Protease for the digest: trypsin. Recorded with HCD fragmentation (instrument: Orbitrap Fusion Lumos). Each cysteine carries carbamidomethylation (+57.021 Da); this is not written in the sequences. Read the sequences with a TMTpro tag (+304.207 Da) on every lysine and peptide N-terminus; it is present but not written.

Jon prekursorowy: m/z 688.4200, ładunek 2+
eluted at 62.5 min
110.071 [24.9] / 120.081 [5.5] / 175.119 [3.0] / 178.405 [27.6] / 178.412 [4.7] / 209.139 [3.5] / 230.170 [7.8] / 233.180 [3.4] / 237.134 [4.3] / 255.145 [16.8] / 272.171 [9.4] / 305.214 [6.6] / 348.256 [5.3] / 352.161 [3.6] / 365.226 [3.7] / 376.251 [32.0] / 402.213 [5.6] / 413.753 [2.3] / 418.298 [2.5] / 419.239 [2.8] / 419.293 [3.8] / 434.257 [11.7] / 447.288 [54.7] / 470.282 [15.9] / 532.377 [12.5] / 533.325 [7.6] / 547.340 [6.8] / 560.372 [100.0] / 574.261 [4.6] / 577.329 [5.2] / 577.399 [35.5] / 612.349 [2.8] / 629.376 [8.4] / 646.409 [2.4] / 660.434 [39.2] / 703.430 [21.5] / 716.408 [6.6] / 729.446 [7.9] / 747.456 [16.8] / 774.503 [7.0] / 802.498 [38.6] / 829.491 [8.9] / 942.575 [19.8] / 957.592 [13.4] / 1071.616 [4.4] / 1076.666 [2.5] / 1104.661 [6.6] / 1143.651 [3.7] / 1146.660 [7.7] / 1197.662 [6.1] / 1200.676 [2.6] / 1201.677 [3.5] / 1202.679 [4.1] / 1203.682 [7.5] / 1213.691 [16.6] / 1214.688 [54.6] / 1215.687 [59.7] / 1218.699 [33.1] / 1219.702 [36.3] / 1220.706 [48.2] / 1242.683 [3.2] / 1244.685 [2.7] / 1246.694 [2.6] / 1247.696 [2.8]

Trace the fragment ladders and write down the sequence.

Precursor at m/z 688.4200 and 2+, hence neutral mass 1374.825 Da.

The y series goes from the C-terminus, and its starting value is water plus a proton (19.018):
y1 175.119: +156.101 = R
y2 272.171: +97.052 = P
y3 419.239: +147.068 = F
y5 629.376: +210.137 = maybe L/I + P; order not shown
y6 716.408: +87.032 = S
y7 829.491: +113.083 = L/I
y8 942.575: +113.084 = L/I
What is left from the last y ion to MH+: 433.26 = E with the terminal +304.21

b ladder as read from the N-terminus, with a proton (1.007) as the base:
b1 434.257: +433.250 = E with the terminal +304.21
b2 547.340: +113.083 = L/I
b4 747.456: +200.116 = maybe L/I + S, or T + V; order not shown
b6 957.592: +210.136 = maybe L/I + P; order not shown
b7 1104.661: +147.069 = F
(MH+ - H2O) less the final b ion: 253.16 = maybe P + R; order not shown

These steps get as far as ELLS[gap 210.136]FPR, leaving the gaps open. I and L are not distinguished.

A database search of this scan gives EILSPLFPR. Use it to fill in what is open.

210.136 = PL (calculated 210.137)
The peptide's calculated mass is 1374.820 Da.

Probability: 99%
Annotation: F immonium 120.08; y1 175.12; y2-NH3 255.15; y2 272.17; intact tag 305.21; y3-NH3 402.21; y3 419.24; b1 434.26; b2 547.34; y5-NH3 612.35; y5 629.38; y6 716.41; b4-H2O 729.45; b4 747.46; y7 829.49; y8 942.58; b6 957.59; a7 1076.67; b7 1104.66